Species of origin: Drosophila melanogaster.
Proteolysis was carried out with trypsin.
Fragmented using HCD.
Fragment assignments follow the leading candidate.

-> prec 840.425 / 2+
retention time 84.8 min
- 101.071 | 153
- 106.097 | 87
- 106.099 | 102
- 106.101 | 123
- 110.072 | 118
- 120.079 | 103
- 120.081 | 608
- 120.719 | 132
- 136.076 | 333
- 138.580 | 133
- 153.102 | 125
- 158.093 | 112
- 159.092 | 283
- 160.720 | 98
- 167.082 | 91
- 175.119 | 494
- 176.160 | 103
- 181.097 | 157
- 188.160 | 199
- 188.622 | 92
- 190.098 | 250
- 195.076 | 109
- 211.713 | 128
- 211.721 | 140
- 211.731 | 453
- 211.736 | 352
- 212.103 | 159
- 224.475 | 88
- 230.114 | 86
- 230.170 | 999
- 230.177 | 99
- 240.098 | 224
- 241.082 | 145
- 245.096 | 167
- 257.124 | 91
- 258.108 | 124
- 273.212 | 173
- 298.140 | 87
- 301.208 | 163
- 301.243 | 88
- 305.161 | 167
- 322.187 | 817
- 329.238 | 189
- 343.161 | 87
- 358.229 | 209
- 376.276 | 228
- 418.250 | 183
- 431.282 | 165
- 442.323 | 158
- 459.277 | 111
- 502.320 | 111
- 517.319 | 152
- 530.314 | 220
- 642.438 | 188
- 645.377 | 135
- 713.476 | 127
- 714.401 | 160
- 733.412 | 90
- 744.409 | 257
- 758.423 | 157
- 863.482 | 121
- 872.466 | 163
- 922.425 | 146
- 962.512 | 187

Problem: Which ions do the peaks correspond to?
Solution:
175.119,y1 +R
322.187,y2 +F
922.425,y7
301.208,b1 +[TMT6plex]-A
358.229,b2 +G
459.277,b3 +T
530.314,b4 +A
758.423,b6 +ID
872.466,b7 +N
158.093,y1-NH3
305.161,y2-NH3
273.212,a1
431.282,a3
502.320,a4
212.103,internal GTA-H2O
230.114,internal GTA
343.161,internal IDN
120.081,imm(F)
230.170,whole tag

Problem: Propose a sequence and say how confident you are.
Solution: [TMT6plex]-AGTAIDNIEEDFR
Confidence: 0.99